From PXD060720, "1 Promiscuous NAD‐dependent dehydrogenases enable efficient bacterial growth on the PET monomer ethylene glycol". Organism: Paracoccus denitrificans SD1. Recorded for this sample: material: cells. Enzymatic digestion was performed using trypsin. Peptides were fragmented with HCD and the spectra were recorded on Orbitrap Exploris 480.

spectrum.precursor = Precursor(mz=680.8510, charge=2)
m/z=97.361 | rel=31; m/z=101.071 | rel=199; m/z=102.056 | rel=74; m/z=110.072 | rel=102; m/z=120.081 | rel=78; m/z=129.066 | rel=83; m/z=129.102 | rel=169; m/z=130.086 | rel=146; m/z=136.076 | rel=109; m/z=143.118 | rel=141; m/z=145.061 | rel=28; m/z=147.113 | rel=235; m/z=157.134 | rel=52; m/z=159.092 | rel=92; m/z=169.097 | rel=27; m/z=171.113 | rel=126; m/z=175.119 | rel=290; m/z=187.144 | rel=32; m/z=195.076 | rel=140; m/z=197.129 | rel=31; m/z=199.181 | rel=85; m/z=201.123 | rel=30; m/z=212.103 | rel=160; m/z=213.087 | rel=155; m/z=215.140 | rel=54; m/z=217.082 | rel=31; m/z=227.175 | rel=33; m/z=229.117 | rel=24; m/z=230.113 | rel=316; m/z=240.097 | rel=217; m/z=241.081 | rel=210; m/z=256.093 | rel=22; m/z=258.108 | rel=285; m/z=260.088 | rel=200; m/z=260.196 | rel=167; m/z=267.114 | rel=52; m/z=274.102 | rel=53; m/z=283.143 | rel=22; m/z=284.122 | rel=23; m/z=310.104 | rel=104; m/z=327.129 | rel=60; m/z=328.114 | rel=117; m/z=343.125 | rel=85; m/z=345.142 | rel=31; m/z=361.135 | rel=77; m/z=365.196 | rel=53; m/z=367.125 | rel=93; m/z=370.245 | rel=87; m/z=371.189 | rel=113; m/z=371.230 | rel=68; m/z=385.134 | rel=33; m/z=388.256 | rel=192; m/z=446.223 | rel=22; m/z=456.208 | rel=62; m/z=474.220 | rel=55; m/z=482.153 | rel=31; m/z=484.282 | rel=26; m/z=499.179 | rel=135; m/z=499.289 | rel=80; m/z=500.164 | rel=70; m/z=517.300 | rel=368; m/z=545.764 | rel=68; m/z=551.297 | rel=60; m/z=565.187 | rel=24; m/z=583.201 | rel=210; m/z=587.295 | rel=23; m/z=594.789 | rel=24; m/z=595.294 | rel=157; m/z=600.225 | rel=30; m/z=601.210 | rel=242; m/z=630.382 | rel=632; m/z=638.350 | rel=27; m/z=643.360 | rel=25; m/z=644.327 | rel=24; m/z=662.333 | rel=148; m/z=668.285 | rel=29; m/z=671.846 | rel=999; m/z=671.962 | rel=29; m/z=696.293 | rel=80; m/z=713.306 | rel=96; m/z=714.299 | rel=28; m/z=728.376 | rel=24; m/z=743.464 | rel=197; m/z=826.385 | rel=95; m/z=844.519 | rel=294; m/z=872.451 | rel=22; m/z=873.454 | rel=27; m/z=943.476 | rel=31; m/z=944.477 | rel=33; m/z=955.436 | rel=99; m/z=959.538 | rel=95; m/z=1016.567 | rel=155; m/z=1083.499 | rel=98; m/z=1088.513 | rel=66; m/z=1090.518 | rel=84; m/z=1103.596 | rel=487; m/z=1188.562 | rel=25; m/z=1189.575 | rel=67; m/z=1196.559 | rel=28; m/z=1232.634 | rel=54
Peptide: QESGDTIIEQLK - confident, 99%
Modified residues: none; Theoretical neutral mass: 1359.6882 Da; Error: -0.5 ppm; Explained intensity: 68%; Precursor neutral mass: 1359.687 Da; Residues whose order the peaks leave open: none
Fragment ions: 101.071 (a1), 102.056 (imm(E)), 129.102 (y1-H2O), 130.086 (y1-NH3), 145.061 (internal SG), 147.113 (y1), 187.144 (internal TI-CO), 197.129 (internal TI-H2O), 199.181 (internal II-CO), 215.140 (internal TI), 217.082 (internal ES), 227.175 (internal II), 230.113 (a2), 240.097 (b2-H2O), 241.081 (b2-NH3), 256.093 (internal ESG-H2O), 258.108 (b2), 260.088 (internal SGD), 260.196 (y2), 274.102 (internal ESG), 327.129 (b3-H2O), 328.114 (b3-NH3), 345.142 (b3), 361.135 (internal SGDT), 370.245 (y3-H2O), 371.189 (internal IEQ), 371.230 (y3-NH3), 385.134 (b4-NH3), 388.256 (y3), 499.179 (b5-H2O), 499.289 (y4-H2O), 500.164 (b5-NH3), 517.300 (y4), 600.225 (b6-H2O), 601.210 (b6-NH3), 630.382 (y5), 671.846 (precursor-H2O^2+), 713.306 (b7-H2O), 714.299 (b7-NH3), 743.464 (y6), 826.385 (b8-H2O), 844.519 (y7), 955.436 (b9-H2O), 959.538 (y8), 1016.567 (y9), 1083.499 (b10-H2O), 1103.596 (y10), 1196.559 (b11-H2O), 1232.634 (y11)